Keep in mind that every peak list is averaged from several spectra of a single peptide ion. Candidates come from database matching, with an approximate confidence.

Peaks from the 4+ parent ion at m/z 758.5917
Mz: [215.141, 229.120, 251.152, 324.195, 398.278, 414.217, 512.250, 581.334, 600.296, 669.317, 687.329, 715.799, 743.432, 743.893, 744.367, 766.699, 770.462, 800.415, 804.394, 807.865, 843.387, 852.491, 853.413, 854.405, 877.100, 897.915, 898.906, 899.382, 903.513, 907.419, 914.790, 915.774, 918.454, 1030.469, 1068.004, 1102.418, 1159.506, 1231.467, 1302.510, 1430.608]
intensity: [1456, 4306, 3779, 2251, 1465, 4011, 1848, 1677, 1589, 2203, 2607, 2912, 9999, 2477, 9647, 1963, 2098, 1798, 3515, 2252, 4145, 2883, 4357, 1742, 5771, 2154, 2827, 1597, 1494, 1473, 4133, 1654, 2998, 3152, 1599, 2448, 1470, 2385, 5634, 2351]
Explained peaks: y5 581.334, b2 +LH 251.152, b3 +Y 414.217, b4 +W 600.296, b5 +S 687.329, b6 +L 800.415, b8 +DD 1030.469, b9 +E 1159.506, b5-H2O 669.317
First choice: LHYWSLDDEQAAIKAESCDDC(cam)GTYLK
Assignment confidence: 90%
Chemical formula: C131H195N33O46S2
Calculated monoisotopic mass: 3030.3375 Da
Matched intensity: 19%
Cleavages seen: 8 of 25
Residues the ladder does not order: L1-H2, Q10-C21, G22-K26

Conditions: Species of origin: Escherichia coli. Frag. method: HCD.